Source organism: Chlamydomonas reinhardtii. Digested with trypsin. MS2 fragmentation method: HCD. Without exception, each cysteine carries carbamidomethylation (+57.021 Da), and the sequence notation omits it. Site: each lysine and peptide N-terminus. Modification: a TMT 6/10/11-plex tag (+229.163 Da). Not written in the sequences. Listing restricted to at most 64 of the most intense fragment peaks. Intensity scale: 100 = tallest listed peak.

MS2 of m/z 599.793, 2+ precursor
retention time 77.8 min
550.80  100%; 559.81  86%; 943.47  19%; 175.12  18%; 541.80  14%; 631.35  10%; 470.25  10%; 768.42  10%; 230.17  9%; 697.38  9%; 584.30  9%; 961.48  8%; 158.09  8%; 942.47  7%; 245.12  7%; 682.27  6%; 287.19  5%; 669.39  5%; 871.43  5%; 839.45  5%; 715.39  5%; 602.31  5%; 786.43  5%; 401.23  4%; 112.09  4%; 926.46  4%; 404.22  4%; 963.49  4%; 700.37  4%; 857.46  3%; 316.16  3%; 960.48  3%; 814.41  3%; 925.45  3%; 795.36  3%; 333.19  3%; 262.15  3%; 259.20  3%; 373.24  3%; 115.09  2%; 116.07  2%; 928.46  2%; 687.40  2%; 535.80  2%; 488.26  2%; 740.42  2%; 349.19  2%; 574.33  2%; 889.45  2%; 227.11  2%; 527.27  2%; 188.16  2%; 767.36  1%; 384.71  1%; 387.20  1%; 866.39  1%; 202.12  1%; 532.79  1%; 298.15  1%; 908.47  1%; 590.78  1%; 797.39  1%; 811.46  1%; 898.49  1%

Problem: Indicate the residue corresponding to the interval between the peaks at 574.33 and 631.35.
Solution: Taking the difference yields 57.02, in agreement with glycine (G), residue mass 57.02.

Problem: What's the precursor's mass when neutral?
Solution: Mass (neutral) 1197.571 Da, computed as (m/z − 1.00728) × 2.

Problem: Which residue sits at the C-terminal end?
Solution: R (arginine).

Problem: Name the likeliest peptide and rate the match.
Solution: GNS[+79.9663]GGLAASR
Match probability: 99%

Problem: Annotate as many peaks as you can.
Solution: [(112.09, "R-NH3 immonium"), (158.09, "y1-NH3"), (175.12, "y1"), (230.17, "cleaved tag"), (245.12, "y2-NH3"), (259.20, "a1"), (262.15, "y2"), (287.19, "b1"), (316.16, "y3-NH3"), (333.19, "y3"), (373.24, "a2"), (387.20, "y4-NH3"), (401.23, "b2"), (404.22, "y4"), (470.25, "b3-H3PO4"), (527.27, "b4-H3PO4"), (550.80, "p-H3PO4^2"), (574.33, "y6"), (584.30, "b5-H3PO4"), (590.78, "p-H2O^2"), (631.35, "y7"), (682.27, "b5"), (697.38, "b6-H3PO4"), (700.37, "y8-H3PO4"), (767.36, "a6"), (768.42, "b7-H3PO4"), (795.36, "b6"), (814.41, "y9-H3PO4"), (839.45, "b8-H3PO4"), (866.39, "b7")]

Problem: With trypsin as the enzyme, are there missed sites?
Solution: No missed sites.

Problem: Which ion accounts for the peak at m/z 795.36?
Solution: Peak at m/z 795.36, assigned b6: the first 6 residues (GNSGGL), charge 1+.

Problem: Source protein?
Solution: EF-hand domain-containing protein (CHLRE_07g313850v5, A0A2K3DIJ7), residues 1089 to 1098.